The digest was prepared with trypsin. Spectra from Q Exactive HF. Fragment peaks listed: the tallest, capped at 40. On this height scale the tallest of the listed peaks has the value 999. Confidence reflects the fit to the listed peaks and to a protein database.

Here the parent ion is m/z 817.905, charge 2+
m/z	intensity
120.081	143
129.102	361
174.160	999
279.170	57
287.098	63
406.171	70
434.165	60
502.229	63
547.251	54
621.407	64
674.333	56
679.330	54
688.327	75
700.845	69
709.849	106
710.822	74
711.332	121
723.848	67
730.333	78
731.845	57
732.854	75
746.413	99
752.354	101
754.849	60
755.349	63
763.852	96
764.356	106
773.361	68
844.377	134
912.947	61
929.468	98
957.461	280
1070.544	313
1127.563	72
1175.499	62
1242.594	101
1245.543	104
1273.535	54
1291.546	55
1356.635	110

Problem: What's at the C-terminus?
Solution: L/I = leucine or isoleucine.

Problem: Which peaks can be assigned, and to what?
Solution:
m/z 120.081: imm F
m/z 279.170: y2
m/z 287.098: internal GDN
m/z 434.165: internal GDNF
m/z 547.251: y5-H2O
m/z 730.333: b6
m/z 752.354: b13²⁺
m/z 844.377: b7
m/z 929.468: a8
m/z 957.461: b8
m/z 1070.544: b9
m/z 1127.563: b10
m/z 1242.594: b11
m/z 1356.635: b12

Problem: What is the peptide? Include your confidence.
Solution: IRESEDNILGDNFL
Conf.: 0.99
Next best: none in contention

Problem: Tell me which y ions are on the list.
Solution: y2.

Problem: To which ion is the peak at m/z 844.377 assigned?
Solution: m/z 844.377, ion b7, the first 7 residues (IRESEDN), charge 1+.